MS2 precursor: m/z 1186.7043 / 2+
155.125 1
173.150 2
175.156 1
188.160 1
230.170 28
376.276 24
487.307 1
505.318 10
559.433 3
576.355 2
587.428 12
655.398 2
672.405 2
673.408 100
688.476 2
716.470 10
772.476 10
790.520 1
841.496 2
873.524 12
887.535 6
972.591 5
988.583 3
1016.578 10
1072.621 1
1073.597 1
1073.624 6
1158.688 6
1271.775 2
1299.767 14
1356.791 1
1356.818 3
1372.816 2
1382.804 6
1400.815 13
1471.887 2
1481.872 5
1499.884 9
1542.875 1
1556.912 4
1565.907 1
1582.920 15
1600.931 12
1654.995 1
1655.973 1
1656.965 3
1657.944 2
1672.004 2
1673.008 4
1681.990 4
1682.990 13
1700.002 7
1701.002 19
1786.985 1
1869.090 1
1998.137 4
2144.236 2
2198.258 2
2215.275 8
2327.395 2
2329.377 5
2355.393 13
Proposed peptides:
1. (+229.16)-K(+229.16)EGNEGLLTVTVPAEK(+229.16) [almost certain]
PTMs: a TMT 6/10/11-plex tag on the N-terminus, a TMT 6/10/11-plex tag on K1 and a TMT 6/10/11-plex tag on K16 | Elemental formula: C97[13C]12H185N22[15N]3O32 | Share of listed intensity explained: 76% | Cleavages seen: 13 of 15 | Protein match: Trigger factor (tig, P66934) | Position in protein: 8-23 | Species: Staphylococcus aureus | Observed mass: 2371.394 Da
Assigned peaks:
cleaved tag: 230.170
y1: 376.276
y2-18: 487.307
y2: 505.318
a1: 559.433
y3: 576.355
b1: 587.428
y4-18: 655.398
y4: 673.408
a2: 688.476
b2: 716.470
y5: 772.476
b12-18^2: 841.496
y6: 873.524
b4: 887.535
y7: 972.591
a5: 988.583
b5: 1016.578
b6: 1073.597
a8: 1271.775
b8: 1299.767
y11: 1356.818
a9: 1372.816
b9-18: 1382.804
b9: 1400.815
a10: 1471.887
b10-18: 1481.872
b10: 1499.884
b11-18: 1582.920
b11: 1600.931
a12: 1672.004
a12 isotope: 1673.008
b12-18: 1681.990
b12: 1700.002

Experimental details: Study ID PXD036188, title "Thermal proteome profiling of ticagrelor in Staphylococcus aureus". The origin of the sample is Staphylococcus aureus. Experimental condition: tmt mix: ticagrelor doses and temperatures (2D thermal proteome profiling). The sample was digested using trypsin. The spectra were recorded on Q Exactive.